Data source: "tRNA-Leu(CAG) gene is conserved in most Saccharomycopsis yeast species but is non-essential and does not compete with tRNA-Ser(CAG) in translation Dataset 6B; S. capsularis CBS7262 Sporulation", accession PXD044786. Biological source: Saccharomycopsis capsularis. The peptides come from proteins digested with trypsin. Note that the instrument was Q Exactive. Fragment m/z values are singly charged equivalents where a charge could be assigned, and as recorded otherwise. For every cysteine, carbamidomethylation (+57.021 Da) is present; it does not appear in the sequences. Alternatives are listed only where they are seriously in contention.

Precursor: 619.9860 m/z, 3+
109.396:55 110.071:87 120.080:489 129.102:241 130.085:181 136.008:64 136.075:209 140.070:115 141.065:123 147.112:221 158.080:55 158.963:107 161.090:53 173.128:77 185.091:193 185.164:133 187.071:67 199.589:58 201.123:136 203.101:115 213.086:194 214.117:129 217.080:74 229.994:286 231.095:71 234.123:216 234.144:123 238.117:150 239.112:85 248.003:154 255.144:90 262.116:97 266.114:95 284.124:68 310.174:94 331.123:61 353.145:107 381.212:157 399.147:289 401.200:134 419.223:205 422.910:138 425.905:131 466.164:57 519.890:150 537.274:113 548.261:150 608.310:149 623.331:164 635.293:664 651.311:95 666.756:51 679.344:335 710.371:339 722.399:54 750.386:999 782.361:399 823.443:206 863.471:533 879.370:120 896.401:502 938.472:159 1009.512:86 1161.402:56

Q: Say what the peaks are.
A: {"y1": 147.112, "y2": 234.144, "y4": 419.223, "y5": 548.261, "y6": 635.293, "y7": 782.361, "y8": 896.401, "b5": 537.274, "b6": 608.310, "b7": 679.344, "b8": 750.386, "b9": 863.471, "y1-H2O": 129.102, "y1-NH3": 130.085, "y8-NH3": 879.370, "int(VN)": 214.117, "int(SE)": 217.080, "int(NF-CO)": 234.123, "int(TH)": 239.112, "int(NF)": 262.116, "int(SEN)": 331.123, "immonium H": 110.071, "immonium F": 120.080}

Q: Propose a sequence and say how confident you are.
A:
- VQTHAAAALVNFSENASK (confidence 99%)

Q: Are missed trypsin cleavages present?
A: No missed sites.

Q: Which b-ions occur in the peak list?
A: b5, b6, b7, b8 and b9.

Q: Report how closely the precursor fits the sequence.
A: That is an error of -1.0 ppm, since the calculated m/z is 619.9866.

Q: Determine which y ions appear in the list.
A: y1, y2, y4, y5, y6, y7 and y8.